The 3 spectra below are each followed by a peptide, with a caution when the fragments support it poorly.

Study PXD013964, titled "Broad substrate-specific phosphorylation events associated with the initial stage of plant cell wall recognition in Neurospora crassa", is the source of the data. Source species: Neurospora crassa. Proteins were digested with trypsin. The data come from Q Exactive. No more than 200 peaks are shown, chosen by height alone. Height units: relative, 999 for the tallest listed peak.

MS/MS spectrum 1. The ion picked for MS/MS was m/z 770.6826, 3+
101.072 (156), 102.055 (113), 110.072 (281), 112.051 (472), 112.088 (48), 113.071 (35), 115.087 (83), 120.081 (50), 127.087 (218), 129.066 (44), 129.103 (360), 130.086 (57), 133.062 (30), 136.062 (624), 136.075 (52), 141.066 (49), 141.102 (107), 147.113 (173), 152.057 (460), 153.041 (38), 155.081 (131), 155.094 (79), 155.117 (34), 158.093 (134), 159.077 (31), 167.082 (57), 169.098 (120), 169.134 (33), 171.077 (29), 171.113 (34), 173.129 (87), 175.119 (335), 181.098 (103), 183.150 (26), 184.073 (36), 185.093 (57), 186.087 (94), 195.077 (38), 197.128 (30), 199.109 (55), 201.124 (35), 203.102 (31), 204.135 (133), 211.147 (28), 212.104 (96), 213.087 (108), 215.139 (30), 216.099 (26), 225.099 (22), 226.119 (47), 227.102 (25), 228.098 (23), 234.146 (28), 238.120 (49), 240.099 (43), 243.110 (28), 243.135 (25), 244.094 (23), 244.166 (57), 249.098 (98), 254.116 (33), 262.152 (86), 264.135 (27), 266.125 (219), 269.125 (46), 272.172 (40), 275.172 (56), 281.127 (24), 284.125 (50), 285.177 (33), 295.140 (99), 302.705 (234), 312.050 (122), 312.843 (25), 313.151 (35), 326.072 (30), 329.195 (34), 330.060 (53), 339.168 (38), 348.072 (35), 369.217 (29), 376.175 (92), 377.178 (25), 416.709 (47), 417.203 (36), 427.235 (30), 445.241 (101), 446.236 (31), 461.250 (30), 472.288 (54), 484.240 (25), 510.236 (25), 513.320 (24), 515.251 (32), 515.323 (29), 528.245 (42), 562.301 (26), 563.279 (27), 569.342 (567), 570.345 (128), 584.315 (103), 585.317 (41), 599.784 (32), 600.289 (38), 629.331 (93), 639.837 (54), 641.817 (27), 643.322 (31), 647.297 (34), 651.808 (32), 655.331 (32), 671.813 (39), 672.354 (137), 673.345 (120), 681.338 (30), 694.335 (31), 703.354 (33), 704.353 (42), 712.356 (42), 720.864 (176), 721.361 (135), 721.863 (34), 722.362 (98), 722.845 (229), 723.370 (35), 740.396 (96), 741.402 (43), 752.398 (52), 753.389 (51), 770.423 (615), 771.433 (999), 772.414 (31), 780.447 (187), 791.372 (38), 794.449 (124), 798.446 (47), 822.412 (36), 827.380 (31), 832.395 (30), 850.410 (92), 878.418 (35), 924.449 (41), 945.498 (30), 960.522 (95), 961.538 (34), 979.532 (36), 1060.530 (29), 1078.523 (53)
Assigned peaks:
175.119 → y1+ +R
262.152 → y2+ +S
472.288 → y4+ +PL
569.342 → y5+ +P
285.177 → y5++
878.418 → y8+ +GAT[+79.9663]
155.081 → b2+ +GP
339.168 → b4+ +PS
158.093 → y1-NH3+
780.447 → y8-H3PO4+
850.410 → b9-H3PO4+
1078.523 → b11-H3PO4+
127.087 → a2+
101.072 → imm. Q
112.088 → imm. R-NH3
570.345 → y5+ 13C
Possible peptides:
  GPPSRSGT[+79.9663]QIDQQGAT[+79.9663]PPLSR (tentative, 45%)
  GPPSRS[+79.9663]GTQIDQQGAT[+79.9663]PPLSR (doubtful, 30%)
  GPPS[+79.9663]RSGTQIDQQGAT[+79.9663]PPLSR (doubtful, 15%)
The fragments leave the site open.

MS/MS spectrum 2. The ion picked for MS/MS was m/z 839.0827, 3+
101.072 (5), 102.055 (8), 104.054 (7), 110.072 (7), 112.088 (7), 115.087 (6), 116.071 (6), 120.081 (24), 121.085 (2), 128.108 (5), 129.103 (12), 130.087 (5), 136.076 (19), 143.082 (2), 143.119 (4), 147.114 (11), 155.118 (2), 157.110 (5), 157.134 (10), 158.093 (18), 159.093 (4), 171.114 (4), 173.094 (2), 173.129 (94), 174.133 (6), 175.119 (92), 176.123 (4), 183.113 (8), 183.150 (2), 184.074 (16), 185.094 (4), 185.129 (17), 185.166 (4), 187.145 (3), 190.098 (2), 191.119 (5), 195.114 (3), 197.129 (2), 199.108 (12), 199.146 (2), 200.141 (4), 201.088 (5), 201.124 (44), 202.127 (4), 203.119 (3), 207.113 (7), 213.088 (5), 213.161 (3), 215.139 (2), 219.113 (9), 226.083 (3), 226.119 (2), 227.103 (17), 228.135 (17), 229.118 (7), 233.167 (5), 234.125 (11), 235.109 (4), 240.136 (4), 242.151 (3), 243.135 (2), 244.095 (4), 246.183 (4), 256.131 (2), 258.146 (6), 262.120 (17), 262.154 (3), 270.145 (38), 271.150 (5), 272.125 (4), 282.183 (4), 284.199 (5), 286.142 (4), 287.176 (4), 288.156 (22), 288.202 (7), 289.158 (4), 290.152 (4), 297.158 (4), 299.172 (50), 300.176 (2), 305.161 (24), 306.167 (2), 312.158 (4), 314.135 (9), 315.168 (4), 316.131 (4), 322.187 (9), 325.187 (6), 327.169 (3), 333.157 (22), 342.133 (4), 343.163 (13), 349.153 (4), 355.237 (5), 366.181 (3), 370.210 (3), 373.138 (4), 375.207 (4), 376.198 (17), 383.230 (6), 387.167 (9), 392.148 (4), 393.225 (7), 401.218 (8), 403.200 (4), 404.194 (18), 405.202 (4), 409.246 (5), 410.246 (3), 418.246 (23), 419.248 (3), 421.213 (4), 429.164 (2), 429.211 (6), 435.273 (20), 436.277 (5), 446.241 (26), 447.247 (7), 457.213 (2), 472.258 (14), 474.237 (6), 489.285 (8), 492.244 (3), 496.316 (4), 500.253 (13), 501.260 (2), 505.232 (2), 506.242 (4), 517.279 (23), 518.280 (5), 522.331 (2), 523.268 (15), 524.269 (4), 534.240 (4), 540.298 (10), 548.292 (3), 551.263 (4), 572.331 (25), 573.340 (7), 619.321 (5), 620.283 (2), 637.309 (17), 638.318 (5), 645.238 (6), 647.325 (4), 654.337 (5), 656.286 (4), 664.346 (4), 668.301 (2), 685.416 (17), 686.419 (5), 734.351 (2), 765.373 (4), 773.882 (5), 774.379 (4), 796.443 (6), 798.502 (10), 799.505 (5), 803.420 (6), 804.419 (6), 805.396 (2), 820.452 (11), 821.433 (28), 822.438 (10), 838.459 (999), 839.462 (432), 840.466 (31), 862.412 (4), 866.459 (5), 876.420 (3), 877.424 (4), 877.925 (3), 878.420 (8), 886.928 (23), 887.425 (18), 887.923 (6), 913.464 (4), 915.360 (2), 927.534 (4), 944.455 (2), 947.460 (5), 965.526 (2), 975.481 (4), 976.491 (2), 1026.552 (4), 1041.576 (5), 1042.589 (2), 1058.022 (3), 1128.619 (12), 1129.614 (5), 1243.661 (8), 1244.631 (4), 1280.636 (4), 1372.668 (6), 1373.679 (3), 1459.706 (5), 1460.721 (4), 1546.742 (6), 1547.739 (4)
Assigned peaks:
175.119 → y1+ +R
288.202 → y2+ +I
435.273 → y3+ +F
572.331 → y4+ +H
685.416 → y5+ +L
798.502 → y6+ +L
927.534 → y7+ +E
1041.576 → y8+ +N
1128.619 → y9+ +S
1243.661 → y10+ +D
1459.706 → y12+ +SE
1546.742 → y13+ +S
773.882 → y13++
886.928 → y15++ +PE
201.124 → b2+ +SL
288.156 → b3+ +S
157.110 → y1-H2O+
158.093 → y1-NH3+
418.246 → y3-NH3+
765.373 → y13-NH3++
878.420 → y15-NH3++
183.113 → b2-H2O+
270.145 → b3-H2O+
383.230 → b4-H2O+
173.129 → a2+
143.119 → internal-IG-CO
171.114 → internal-IG
185.094 → internal-DP-CO
199.108 → internal-PE-CO
213.088 → internal-DP
215.139 → internal-EL-CO
226.083 → internal-NE-H2O
227.103 → internal-PE
228.135 → internal-IGG
229.118 → internal-LD
240.136 → internal-SIG-H2O
243.135 → internal-EL
244.095 → internal-NE
258.146 → internal-SIG
286.142 → internal-GLD
314.135 → internal-PES
315.168 → internal-SIGG
342.133 → internal-DPE
343.163 → internal-GGLD
429.164 → internal-DPES
645.238 → internal-PESSED
102.055 → imm. E
110.072 → imm. H
112.088 → imm. R-NH3
120.081 → imm. F
121.085 → imm. F 13C
174.133 → a2+ 13C
176.123 → y1+ 13C
202.127 → b2+ 13C
271.150 → b3-H2O+ 13C
289.158 → b3+ 13C
419.248 → y3-NH3+ 13C
436.277 → y3+ 13C
686.419 → y5+ 13C
774.379 → y13++ 13C
799.505 → y6+ 13C
887.425 → y15++ 13C
887.923 → y15++ 13C2
1129.614 → y9+ 13C
1460.721 → y12+ 13C
1547.739 → y13+ 13C
Possible peptides:
  SLSIGGLDPESSEDSNELLHFIR (confident, 99%)
Formula: C108H171N29O40 | Bonds covered: 15 of 22

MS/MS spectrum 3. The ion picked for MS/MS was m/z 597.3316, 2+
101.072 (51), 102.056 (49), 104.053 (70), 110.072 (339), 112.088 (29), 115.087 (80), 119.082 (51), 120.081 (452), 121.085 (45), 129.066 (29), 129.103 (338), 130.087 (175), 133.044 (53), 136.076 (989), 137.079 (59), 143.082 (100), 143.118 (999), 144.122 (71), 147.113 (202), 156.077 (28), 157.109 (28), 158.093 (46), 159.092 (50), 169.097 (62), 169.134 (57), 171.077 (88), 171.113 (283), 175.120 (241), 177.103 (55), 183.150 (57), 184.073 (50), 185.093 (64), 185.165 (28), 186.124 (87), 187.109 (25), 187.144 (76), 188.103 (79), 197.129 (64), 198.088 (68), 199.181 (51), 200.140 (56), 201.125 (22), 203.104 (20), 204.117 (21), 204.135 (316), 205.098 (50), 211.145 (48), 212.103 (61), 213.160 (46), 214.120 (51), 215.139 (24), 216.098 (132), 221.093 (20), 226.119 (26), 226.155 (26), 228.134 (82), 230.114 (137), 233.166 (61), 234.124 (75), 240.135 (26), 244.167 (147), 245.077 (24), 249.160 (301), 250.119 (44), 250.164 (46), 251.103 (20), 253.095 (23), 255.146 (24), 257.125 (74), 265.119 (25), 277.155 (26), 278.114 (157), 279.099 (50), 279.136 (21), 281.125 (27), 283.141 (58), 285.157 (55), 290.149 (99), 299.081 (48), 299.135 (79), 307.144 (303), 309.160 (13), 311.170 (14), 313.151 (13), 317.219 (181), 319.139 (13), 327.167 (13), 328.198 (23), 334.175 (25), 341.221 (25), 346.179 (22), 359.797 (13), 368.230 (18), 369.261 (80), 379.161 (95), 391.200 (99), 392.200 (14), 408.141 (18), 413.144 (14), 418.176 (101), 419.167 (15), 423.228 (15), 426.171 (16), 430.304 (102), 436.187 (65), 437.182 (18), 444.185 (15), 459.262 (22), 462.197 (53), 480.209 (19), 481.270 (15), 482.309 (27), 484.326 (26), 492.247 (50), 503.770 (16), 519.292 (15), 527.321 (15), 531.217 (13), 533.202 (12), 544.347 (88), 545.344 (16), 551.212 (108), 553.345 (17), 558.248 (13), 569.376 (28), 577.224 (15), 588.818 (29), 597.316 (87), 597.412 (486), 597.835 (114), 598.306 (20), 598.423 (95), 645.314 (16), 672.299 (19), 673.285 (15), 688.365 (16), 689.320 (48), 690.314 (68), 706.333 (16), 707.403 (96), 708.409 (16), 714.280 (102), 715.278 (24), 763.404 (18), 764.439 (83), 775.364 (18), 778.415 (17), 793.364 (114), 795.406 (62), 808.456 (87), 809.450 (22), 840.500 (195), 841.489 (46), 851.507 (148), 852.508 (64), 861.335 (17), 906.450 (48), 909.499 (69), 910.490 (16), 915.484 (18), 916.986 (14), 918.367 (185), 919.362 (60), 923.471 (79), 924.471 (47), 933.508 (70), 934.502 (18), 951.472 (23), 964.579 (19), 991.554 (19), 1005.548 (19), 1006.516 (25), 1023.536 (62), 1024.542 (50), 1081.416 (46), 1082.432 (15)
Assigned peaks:
147.113 → y1+ +K
204.135 → y2+ +G
317.219 → y3+ +L
430.304 → y4+ +L
544.347 → y5+ +N
707.403 → y6+ +Y
808.456 → y7+ +T
909.499 → y8+ +T
1023.536 → y9+ +N
171.113 → b2+ +AV
285.157 → b3+ +N
129.103 → y1-H2O+
130.087 → y1-NH3+
186.124 → y2-H2O+
187.109 → y2-NH3+
527.321 → y5-NH3+
1005.548 → y9-H2O+
1006.516 → y9-NH3+
503.770 → y9-NH3++
143.118 → a2+
588.818 → prec-NH3++
341.221 → internal-NLL
379.161 → internal-TYN
391.200 → internal-YNL
480.209 → internal-NTTY
492.247 → internal-TYNL
136.076 → imm. Y
137.079 → imm. Y 13C
144.122 → a2+ 13C
392.200 → internal-YNL 13C
708.409 → y6+ 13C
1024.542 → y9+ 13C
Possible peptides:
  AVNTTYNLLGK (confident, 99%)
Formula: C53H88N14O17 | Bonds covered: 9 of 10